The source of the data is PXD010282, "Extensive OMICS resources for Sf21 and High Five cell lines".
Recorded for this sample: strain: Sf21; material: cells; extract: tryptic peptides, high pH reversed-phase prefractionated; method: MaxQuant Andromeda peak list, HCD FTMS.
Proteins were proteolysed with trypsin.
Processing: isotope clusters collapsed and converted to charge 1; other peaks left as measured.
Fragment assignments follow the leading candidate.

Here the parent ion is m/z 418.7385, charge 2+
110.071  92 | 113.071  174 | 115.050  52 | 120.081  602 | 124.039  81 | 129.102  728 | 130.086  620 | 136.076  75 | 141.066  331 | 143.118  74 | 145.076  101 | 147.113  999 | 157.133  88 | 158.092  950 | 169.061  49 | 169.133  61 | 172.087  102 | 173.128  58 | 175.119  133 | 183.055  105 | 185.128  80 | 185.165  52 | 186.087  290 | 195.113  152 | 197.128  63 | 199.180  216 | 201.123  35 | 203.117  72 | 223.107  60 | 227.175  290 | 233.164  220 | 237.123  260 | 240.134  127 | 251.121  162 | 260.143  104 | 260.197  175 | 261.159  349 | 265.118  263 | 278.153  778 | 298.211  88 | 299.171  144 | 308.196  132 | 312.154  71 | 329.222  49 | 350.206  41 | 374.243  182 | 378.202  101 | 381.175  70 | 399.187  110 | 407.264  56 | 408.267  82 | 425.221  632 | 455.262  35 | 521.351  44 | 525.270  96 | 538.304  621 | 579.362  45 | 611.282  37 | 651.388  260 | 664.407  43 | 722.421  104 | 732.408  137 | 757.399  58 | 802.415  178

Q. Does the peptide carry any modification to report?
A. Nope.

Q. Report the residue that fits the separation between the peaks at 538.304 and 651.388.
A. The gap equals 113.084 and corresponds to leucine or isoleucine (L/I), which has a residue mass of 113.084.

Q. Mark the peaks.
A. 147.113 = y1 +K, 278.153 = y2 +M, 425.221 = y3 +F, 538.304 = y4 +L, 651.388 = y5 +L, 722.421 = y6 +A, 186.087 = b2 +NA, 299.171 = b3 +L, 129.102 = y1-H2O, 130.086 = y1-NH3, 260.143 = y2-H2O, 169.061 = b2-NH3, 158.092 = a2, 157.133 = int. AL-CO, 185.128 = int. AL, 199.180 = int. LL-CO, 227.175 = int. LL, 233.164 = int. LF-CO, 261.159 = int. LF, 298.211 = int. ALL, 374.243 = int. LLF, 120.081 = F immonium

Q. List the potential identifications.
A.
- NALLFMK (0.99)

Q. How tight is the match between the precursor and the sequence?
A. The m/z should be 418.7386 in theory, so the error is -0.2 ppm.

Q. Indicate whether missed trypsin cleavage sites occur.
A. Missed sites: 0.

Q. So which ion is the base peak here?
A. Ion: y1. m/z: 147.113. Corresponds to the last residue (K), charge 1+.

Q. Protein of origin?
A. UDP-glucose:glycoprotein glucosyltransferase (LOC118262403, A0A9R0CUB4, Spodoptera frugiperda), residues 785 to 791.